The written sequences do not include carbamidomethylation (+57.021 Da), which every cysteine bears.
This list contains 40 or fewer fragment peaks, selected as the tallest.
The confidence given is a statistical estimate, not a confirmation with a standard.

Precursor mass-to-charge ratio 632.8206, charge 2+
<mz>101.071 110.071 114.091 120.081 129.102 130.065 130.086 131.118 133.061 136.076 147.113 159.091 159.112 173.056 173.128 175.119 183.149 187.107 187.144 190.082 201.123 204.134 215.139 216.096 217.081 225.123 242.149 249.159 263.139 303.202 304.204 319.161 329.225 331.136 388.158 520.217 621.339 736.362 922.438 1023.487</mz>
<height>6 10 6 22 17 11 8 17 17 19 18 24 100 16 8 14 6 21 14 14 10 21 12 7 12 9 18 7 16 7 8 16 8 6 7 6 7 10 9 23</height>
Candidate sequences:
#1 LQTWDEAVFR, 99%
Modified residues: none
Formula: C58H85N15O17
Precursor error: +1.5 ppm
Matched intensity: 24%
Backbone bonds with an ion: 5 of 9
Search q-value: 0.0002
Protein's organism: Homo sapiens
Neutral mass: 1263.627 Da
Residues whose order the peaks leave open: L1-Q2, E6-F9
Marked peaks: {"immonium Q": 101.071, "immonium F": 120.081, "immonium W": 159.091, "y1": 175.119, "b2-NH3": 225.123, "b2": 242.149, "y5": 621.339, "y6": 736.362, "y7": 922.438, "y8": 1023.487}

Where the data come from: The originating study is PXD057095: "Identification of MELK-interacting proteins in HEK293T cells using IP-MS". The sample was taken from Homo sapiens. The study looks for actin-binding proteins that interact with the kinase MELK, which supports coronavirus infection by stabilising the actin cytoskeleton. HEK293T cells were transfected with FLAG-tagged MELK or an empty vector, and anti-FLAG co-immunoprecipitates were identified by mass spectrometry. Recorded for this sample: strain: HEK293T; material: cell lysate; extract: anti-FLAG immunoprecipitate, 3×FLAG peptide eluate; time: 48 h after transfection. Protease: trypsin. MS/MS on Q Exactive HF, fragmentation by HCD.